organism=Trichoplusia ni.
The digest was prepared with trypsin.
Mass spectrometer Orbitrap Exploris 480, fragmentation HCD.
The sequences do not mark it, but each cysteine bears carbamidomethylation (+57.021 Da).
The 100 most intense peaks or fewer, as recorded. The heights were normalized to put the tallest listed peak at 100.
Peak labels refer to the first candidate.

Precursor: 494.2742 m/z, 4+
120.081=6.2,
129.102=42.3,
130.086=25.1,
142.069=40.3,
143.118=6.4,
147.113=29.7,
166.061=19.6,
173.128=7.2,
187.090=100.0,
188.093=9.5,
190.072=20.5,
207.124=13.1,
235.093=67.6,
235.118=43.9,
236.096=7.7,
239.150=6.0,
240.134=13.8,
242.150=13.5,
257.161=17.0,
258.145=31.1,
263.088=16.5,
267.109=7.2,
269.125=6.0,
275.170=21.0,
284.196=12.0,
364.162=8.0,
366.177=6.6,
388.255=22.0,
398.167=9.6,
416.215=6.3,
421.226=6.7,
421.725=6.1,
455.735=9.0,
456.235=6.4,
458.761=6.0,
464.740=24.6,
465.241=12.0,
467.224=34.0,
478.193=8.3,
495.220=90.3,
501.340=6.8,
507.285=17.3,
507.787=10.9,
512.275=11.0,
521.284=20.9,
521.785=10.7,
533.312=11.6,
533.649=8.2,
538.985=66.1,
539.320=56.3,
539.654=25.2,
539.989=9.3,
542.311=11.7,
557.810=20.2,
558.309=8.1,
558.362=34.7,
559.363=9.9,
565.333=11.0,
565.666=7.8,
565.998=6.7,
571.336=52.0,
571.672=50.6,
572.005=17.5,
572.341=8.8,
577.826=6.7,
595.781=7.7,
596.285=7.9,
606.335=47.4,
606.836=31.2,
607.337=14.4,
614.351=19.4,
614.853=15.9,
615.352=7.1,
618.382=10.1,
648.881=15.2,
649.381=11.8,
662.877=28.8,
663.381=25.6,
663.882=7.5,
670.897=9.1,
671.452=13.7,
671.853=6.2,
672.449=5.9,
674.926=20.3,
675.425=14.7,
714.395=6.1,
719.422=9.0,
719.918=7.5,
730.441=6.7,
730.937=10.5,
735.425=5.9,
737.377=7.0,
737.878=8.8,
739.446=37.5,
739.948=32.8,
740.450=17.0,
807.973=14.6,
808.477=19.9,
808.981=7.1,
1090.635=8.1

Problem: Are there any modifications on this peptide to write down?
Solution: No modification to report.

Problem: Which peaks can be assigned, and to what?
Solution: 147.113 is y1+ +K; 275.170 is y2+ +Q; 388.255 is y3+ +L; 501.340 is y4+ +L; 558.362 is y5+ +G; 671.452 is y6+ +L; 618.382 is y11++; 674.926 is y12++ +L; 739.446 is y13++ +E; 807.973 is y14++ +H; 538.985 is y14+++; 571.336 is y15+++ +P; 263.088 is b2+ +MM; 595.781 is b10++; 737.377 is b13++ +LLG; 129.102 is y1-H2O+; 130.086 is y1-NH3+; 257.161 is y2-H2O+; 258.145 is y2-NH3+; 730.441 is y13-H2O++; 730.937 is y13-NH3++; 235.093 is a2+; 284.196 is internal-LLG; 364.162 is internal-PHE; 236.096 is a2+ isotope; 539.320 is y14+++ isotope; 539.654 is y14+++ 2nd isotope; 539.989 is y14+++ 3rd isotope; 559.363 is y5+ isotope; 571.672 is y15+++ isotope; 572.005 is y15+++ 2nd isotope; 572.341 is y15+++ 3rd isotope; 596.285 is b10++ isotope; 672.449 is y6+ isotope; 675.425 is y12++ isotope; 737.878 is b13++ isotope; 739.948 is y13++ isotope; 740.450 is y13++ 2nd isotope; 808.477 is y14++ isotope; 808.981 is y14++ 2nd isotope

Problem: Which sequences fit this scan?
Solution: {"MMPHELARHSLLGLLQK": "99%"}

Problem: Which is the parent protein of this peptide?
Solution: acetyl-CoA C-acyltransferase (LOC113506203, A0A7E5WVJ1), residues 69 to 85; it is shared, with other genes numbering 1.

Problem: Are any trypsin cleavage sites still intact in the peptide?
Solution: Yes: after R8 (1 in all).

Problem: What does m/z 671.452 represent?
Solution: The peak at m/z 671.452 belongs to y6+, i.e. the last 6 residues (LGLLQK), charge 1+.